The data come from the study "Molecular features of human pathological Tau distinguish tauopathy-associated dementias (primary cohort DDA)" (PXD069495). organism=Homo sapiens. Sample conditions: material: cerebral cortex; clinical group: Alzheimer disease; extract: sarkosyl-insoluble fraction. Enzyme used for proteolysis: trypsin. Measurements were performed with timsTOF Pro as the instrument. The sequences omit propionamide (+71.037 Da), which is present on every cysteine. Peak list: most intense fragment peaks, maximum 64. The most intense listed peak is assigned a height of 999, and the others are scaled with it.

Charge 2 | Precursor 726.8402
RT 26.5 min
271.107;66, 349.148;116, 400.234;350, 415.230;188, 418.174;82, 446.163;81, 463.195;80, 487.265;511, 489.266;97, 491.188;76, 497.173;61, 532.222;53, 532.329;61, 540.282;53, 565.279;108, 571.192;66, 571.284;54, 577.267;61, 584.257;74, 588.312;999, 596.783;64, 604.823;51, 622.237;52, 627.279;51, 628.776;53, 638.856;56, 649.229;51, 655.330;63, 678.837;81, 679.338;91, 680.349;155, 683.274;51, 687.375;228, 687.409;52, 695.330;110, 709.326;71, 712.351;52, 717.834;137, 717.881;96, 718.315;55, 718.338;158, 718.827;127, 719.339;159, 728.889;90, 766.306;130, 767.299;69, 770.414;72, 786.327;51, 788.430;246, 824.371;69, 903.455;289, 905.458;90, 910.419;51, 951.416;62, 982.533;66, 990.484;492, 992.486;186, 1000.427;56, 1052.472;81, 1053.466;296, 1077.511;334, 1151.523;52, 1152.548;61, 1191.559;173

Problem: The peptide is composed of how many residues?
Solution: Length: 14 residues.

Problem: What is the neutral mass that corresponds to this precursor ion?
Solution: The neutral mass is 1451.666 Da, from (m/z − 1.00728) × 2.

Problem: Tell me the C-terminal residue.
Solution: R, that is, arginine.

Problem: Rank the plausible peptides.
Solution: GGFNSSDTVTSPQR
Assignment confidence: very high
Competing matches: nothing close

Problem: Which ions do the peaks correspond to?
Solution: y5 (588.312); y4 (487.265); y9 (990.484); y3 (400.234); y10 (1077.511); b11 (1053.466); y8 (903.455); y7 (788.430); y6 (687.375); y11 (1191.559); prec-H2O(2+) 13C (718.338); prec-H2O(2+) (717.834); b8 (766.306); b5-NH3 (446.163); b5 (463.195); y7-H2O (770.414); prec-NH3(2+) (718.315); y5-NH3 (571.284); b6-H2O (532.222)

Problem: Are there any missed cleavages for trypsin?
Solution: Zero.

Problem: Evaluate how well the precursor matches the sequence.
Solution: Computed m/z 726.8393, giving +1.2 ppm error.

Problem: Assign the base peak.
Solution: The peak at m/z 588.312 comes from y5, that is, the last 5 residues (TSPQR), charge 1+.

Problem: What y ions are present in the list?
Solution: y3, y4, y5, y6, y7, y8, y9, y10 and y11.